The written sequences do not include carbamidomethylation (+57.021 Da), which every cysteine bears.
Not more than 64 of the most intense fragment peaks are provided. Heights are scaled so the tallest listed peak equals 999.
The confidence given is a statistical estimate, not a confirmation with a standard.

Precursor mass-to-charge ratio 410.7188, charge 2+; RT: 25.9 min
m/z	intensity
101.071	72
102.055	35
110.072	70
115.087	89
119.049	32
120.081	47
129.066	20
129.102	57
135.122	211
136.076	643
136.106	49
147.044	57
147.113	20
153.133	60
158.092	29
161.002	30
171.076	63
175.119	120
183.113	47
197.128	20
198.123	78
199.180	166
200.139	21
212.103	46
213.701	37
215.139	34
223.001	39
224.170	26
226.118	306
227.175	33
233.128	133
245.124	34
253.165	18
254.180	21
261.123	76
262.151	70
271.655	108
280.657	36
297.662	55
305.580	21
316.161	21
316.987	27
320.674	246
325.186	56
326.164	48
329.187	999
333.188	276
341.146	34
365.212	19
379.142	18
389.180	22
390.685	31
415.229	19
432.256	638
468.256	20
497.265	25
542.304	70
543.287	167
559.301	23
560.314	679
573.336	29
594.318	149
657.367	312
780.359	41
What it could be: {"M[Oxidation]IQVASR": "45%", "M[Oxidation]LQVASR": "45%"}
The I/L forms fit the peaks equally well.
Observed mass: 819.423 Da
Peaks accounted for for the leading candidate: 101.071 [imm(Q)], 158.092 [y1-NH3], 175.119 [y1], 197.128 [b2-CH4SO], 233.128 [a2], 245.124 [y2-NH3], 261.123 [b2], 262.151 [y2], 271.655 [y5-H2O++], 280.657 [y5++], 316.161 [y3-NH3], 325.186 [b3-CH4SO], 333.188 [y3], 389.180 [b3], 415.229 [y4-NH3], 432.256 [y4], 542.304 [y5-H2O], 543.287 [y5-NH3], 560.314 [y5]

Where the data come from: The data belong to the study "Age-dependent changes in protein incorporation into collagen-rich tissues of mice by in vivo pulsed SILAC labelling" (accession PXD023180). The sample was taken from Mus musculus. Sample details: treatment: pulsed SILAC heavy lysine diet. Proteolytic enzyme: trypsin. The spectra were recorded with HCD fragmentation.